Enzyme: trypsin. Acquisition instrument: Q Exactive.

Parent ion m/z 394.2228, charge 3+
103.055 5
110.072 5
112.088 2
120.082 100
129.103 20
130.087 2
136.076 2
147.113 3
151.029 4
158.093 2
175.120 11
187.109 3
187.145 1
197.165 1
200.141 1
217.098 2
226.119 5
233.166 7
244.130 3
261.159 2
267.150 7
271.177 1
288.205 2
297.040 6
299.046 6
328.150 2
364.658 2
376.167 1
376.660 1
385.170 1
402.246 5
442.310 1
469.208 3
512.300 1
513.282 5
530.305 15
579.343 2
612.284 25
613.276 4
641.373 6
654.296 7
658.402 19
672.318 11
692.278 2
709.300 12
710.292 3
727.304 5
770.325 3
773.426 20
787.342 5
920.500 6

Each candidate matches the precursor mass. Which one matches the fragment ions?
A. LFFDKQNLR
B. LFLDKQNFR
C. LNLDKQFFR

A

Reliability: 0.99
Peak identities: 120.08 is imm F; 773.43 is y6+; 658.40 is y5+; 530.31 is y4+; 175.12 is y1+; 233.17 is a2+; 641.37 is y5-NH3+; 920.50 is y7+; 402.25 is y3+; 513.28 is y4-NH3+; 244.13 is int DK; 261.16 is b2+; 112.09 is imm R-NH3; 158.09 is y1-NH3+; 288.21 is y2+; 271.18 is y2-NH3+